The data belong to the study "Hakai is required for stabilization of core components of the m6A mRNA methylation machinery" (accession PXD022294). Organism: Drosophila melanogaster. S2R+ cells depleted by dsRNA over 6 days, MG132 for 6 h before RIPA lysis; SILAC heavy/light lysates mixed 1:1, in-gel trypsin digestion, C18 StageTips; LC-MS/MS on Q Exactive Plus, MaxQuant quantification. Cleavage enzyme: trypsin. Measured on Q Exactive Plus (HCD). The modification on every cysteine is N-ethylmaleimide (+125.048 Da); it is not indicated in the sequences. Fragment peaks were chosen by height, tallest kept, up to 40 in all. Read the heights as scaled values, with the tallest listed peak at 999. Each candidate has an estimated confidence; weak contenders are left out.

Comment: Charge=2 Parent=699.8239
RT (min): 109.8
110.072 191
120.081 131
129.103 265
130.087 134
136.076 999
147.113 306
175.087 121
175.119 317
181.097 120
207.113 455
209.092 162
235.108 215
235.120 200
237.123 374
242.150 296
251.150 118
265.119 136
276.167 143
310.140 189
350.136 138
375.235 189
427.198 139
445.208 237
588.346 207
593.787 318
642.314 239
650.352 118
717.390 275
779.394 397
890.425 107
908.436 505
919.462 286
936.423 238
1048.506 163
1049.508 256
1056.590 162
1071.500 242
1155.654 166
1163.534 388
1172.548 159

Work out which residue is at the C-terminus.
Lysine (K).

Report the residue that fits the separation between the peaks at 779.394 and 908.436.
A gap of 129.042 fits glutamate (E), residue mass 129.043.

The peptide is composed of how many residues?
A total of 11 residues.

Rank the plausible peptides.
EPTYEEQDFIK
Conf.: firm, 99%
Alternatives: none in contention

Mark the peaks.
imm(Y): 136.076
y7: 908.436
y6: 779.394
y1: 147.113
y1-H2O: 129.103
y8: 1071.500
b3-H2O: 310.140
b2-H2O: 209.092
y9: 1172.548
y1-NH3: 130.087
imm(F): 120.081
y5: 650.352
y7-H2O: 890.425

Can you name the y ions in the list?
y1, y5, y6, y7, y8 and y9.